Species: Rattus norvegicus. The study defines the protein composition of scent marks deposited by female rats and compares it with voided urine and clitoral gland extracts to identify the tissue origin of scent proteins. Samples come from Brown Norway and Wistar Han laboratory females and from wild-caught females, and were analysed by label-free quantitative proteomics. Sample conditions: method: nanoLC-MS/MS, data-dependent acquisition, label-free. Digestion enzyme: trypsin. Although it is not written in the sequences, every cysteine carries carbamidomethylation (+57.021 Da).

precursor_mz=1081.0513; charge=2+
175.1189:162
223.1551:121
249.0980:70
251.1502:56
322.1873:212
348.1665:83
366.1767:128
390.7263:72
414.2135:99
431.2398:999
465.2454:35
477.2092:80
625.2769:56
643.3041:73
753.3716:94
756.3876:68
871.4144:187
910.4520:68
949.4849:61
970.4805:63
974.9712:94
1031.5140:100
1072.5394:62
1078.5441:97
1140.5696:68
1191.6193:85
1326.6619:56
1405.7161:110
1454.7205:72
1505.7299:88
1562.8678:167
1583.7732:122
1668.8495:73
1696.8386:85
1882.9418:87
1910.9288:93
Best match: VFMQHIDVLENSLGFKFH (99%)
Mods: none | Formula: C101H149N25O26S | Theoretical neutral mass: 2160.0826 Da | Backbone bonds with an ion: 10 of 17 | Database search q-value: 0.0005 | From protein: RCG31930 (Mup4, A0A8I6A4R9) | Protein's organism: Rattus norvegicus | Neutral mass: 2160.088 Da | Peptide ends: one end was not made by the enzyme | Residues whose order the peaks leave open: F2-H5, S12-G14, K16-H18
Peak labels: HI-CO internal at 223.1551 | HI internal at 251.1502 | HID internal at 366.1767 | y3-NH3 at 414.2135 | y3 at 431.2398 | HIDV internal at 465.2454 | b5 at 643.3041 | b6 at 756.3876 | b7 at 871.4144 | y8 at 949.4849 | b8 at 970.4805 | y17²⁺ at 1031.5140 | precursor-NH3²⁺ at 1072.5394 | y9 at 1078.5441 | y10 at 1191.6193 | b11 at 1326.6619 | y12 at 1405.7161 | b14 at 1583.7732